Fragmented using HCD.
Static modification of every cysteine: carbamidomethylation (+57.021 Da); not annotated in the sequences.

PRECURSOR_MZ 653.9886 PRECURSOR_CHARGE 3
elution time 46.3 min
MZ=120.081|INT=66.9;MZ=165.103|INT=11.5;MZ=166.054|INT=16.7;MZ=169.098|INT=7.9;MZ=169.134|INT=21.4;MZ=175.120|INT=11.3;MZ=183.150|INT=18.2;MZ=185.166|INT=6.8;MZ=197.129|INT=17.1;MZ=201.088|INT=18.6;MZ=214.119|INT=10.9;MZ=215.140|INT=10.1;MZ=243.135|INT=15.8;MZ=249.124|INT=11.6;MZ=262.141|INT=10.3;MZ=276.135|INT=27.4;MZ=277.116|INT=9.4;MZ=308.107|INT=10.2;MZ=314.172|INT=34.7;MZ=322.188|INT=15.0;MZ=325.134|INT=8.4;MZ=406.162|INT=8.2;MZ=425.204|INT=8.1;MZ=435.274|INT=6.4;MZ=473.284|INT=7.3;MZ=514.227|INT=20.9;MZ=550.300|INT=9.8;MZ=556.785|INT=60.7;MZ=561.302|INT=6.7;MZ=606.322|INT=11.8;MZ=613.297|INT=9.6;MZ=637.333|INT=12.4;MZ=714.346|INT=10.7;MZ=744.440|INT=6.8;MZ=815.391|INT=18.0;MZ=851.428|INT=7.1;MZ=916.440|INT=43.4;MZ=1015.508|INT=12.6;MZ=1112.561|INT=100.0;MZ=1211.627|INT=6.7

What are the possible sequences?
CFQAEIVPVTTTVHDDK, probability 0.99

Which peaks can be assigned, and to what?
1112.561: y10, 120.081: imm. F, 556.785: y10(2+), 916.440: y8, 314.172: AEI internal, 276.135: FQ internal, 169.134: VP-28 internal, 514.227: y4, 201.088: AE internal, 815.391: y7, 197.129: VP internal, 243.135: EI internal, 1015.508: y9, 606.322: y11(2+), 714.346: y6, 262.141: y2, 308.107: b2, 215.140: EI-28 internal, 613.297: y5, 1211.627: y11